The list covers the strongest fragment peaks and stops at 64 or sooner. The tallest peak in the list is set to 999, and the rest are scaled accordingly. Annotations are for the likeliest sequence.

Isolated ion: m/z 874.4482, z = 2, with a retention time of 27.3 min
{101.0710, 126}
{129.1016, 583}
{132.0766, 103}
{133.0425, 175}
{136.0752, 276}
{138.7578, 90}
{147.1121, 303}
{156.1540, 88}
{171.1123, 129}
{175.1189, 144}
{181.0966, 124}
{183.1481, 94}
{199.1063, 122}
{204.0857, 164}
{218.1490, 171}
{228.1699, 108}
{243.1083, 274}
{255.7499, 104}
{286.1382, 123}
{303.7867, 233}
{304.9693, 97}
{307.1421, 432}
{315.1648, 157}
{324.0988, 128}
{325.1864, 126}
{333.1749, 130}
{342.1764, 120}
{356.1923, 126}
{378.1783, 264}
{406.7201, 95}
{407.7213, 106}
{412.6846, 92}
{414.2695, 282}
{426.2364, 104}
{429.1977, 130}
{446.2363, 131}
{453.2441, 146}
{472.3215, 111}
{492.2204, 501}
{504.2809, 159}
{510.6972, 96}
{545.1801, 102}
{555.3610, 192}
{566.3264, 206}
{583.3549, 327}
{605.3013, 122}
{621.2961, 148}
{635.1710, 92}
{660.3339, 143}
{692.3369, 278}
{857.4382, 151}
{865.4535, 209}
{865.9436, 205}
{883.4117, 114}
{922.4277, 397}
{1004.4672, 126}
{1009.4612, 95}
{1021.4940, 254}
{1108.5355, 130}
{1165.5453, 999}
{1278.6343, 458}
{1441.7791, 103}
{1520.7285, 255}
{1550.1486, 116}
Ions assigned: 147.1121 is y1 +K; 307.1421 is y2 +C(+57.02); 378.1783 is y3 +A; 492.2204 is y4 +N; 605.3013 is y5 +I; 692.3369 is y6 +S; 922.4277 is y8 +TE; 1021.4940 is y9 +V; 1108.5355 is y10 +S; 1165.5453 is y11 +G; 1278.6343 is y12 +I; 1520.7285 is y14 +NQ; 228.1699 is b2 +KV; 583.3549 is b5 +NQI; 129.1016 is y1-H2O; 1004.4672 is y9-NH3; 325.1864 is b3-NH3; 453.2441 is b4-NH3; 566.3264 is b5-NH3; 555.3610 is a5; 865.4535 is precursor-H2O²⁺; 865.9436 is precursor-NH3²⁺; 171.1123 is int(IG); 243.1083 is int(NQ); 315.1648 is int(SIN); 342.1764 is int(VNQ); 356.1923 is int(NQI); 101.0710 is immonium Q; 133.0425 is immonium C(cam)
Assignment: KVNQIGSVTESINAC(+57.02)K, 99%
PTMs: carbamidomethylation on C15
Chemical formula: C72H126N22O26S
Precursor mass error: -6.6 ppm
Bonds covered: 12 of 15
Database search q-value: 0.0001
Protein match: Enolase (LOC116297526, A0A6P8I1G4)
Peptide ends: one end was not made by the enzyme
Residues the ladder does not order: K1-V2, N3-Q4, T9-E10

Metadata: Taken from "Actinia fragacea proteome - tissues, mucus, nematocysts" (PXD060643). The sample under study is from Actinia fragacea. Experimental condition: extract: SDT buffer protein extract, trypsin digest. Protease used: trypsin. Acquisition details: instrument Q Exactive HF, fragmentation HCD.